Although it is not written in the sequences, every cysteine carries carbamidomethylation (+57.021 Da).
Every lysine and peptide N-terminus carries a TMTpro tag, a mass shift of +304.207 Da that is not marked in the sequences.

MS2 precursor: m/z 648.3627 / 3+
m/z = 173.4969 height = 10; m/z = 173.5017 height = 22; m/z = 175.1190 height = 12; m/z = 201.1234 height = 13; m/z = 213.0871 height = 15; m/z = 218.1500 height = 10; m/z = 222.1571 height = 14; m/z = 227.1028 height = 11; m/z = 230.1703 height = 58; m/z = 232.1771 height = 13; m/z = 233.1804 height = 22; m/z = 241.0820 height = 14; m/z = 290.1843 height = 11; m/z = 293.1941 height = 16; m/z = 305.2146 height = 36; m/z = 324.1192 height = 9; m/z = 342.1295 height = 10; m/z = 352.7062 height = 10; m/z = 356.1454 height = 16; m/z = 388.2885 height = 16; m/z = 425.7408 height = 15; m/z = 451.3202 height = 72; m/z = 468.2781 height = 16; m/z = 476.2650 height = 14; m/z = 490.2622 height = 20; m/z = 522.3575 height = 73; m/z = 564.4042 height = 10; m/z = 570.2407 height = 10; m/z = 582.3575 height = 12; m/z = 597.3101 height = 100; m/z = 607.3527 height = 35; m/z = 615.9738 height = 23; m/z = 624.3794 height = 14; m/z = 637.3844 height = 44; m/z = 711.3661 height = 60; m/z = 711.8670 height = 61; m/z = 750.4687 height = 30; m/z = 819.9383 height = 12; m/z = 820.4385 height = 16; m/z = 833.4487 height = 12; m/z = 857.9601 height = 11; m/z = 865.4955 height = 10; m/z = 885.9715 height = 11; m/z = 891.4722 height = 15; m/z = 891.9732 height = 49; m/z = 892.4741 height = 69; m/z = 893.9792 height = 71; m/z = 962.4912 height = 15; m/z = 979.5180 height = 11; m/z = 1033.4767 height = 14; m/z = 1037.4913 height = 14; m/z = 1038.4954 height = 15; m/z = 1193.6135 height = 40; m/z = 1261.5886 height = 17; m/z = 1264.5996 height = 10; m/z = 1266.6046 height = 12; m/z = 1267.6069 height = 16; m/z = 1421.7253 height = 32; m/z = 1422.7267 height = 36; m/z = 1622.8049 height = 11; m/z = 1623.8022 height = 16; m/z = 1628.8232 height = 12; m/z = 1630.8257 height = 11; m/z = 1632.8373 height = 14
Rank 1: YRPEEVDIDAK (very high)
Modified residues: only the fixed ones
Elemental formula: C74[13C]14H141N17[15N]4O27
Monoisotopic mass: 1942.0657 Da
Error: +0.3 ppm
Matched intensity: 51%
Cleavages seen: 9 of 10
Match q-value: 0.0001
Protein match: Pleckstrin homology domain containing A5 (Plekha5, E9PTG5)
Position in protein: 731-741
Organism: Rattus norvegicus
Annotated peaks:
m/z = 173.4969 height = 10 id = n/a; m/z = 173.5017 height = 22 id = n/a; m/z = 175.1190 height = 12 id = n/a; m/z = 201.1234 height = 13 id = n/a; m/z = 213.0871 height = 15 id = n/a; m/z = 218.1500 height = 10 id = n/a; m/z = 222.1571 height = 14 id = n/a; m/z = 227.1028 height = 11 id = int. PE; m/z = 230.1703 height = 58 id = n/a; m/z = 232.1771 height = 13 id = n/a; m/z = 233.1804 height = 22 id = n/a; m/z = 241.0820 height = 14 id = n/a; m/z = 290.1843 height = 11 id = n/a; m/z = 293.1941 height = 16 id = n/a; m/z = 305.2146 height = 36 id = tag ion; m/z = 324.1192 height = 9 id = n/a; m/z = 342.1295 height = 10 id = n/a; m/z = 352.7062 height = 10 id = b3-NH3(2+); m/z = 356.1454 height = 16 id = int. PEE; m/z = 388.2885 height = 16 id = n/a; m/z = 425.7408 height = 15 id = b4(2+); m/z = 451.3202 height = 72 id = y1; m/z = 468.2781 height = 16 id = b1; m/z = 476.2650 height = 14 id = n/a; m/z = 490.2622 height = 20 id = b5(2+); m/z = 522.3575 height = 73 id = y2; m/z = 564.4042 height = 10 id = n/a; m/z = 570.2407 height = 10 id = int. PEEVD; m/z = 582.3575 height = 12 id = n/a; m/z = 597.3101 height = 100 id = b7(2+); m/z = 607.3527 height = 35 id = b2-NH3; m/z = 615.9738 height = 23 id = n/a; m/z = 624.3794 height = 14 id = b2; m/z = 637.3844 height = 44 id = y3; m/z = 711.3661 height = 60 id = b9(2+); m/z = 711.8670 height = 61 id = b9(2+)+i; m/z = 750.4687 height = 30 id = y4; m/z = 819.9383 height = 12 id = n/a; m/z = 820.4385 height = 16 id = n/a; m/z = 833.4487 height = 12 id = b4-NH3; m/z = 857.9601 height = 11 id = n/a; m/z = 865.4955 height = 10 id = y5; m/z = 885.9715 height = 11 id = n/a; m/z = 891.4722 height = 15 id = n/a; m/z = 891.9732 height = 49 id = n/a; m/z = 892.4741 height = 69 id = n/a; m/z = 893.9792 height = 71 id = n/a; m/z = 962.4912 height = 15 id = b5-NH3; m/z = 979.5180 height = 11 id = b5; m/z = 1033.4767 height = 14 id = n/a; m/z = 1037.4913 height = 14 id = n/a; m/z = 1038.4954 height = 15 id = n/a; m/z = 1193.6135 height = 40 id = b7; m/z = 1261.5886 height = 17 id = n/a; m/z = 1264.5996 height = 10 id = n/a; m/z = 1266.6046 height = 12 id = n/a; m/z = 1267.6069 height = 16 id = n/a; m/z = 1421.7253 height = 32 id = b9; m/z = 1422.7267 height = 36 id = b9+i; m/z = 1622.8049 height = 11 id = n/a; m/z = 1623.8022 height = 16 id = n/a; m/z = 1628.8232 height = 12 id = n/a; m/z = 1630.8257 height = 11 id = n/a; m/z = 1632.8373 height = 14 id = n/a

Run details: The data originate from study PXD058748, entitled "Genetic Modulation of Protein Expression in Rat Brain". Source organism: Rattus norvegicus. Sample conditions: material: whole brain. Enzymatic digestion was performed using trypsin. MS2 spectra: HCD, acquired on Orbitrap Fusion.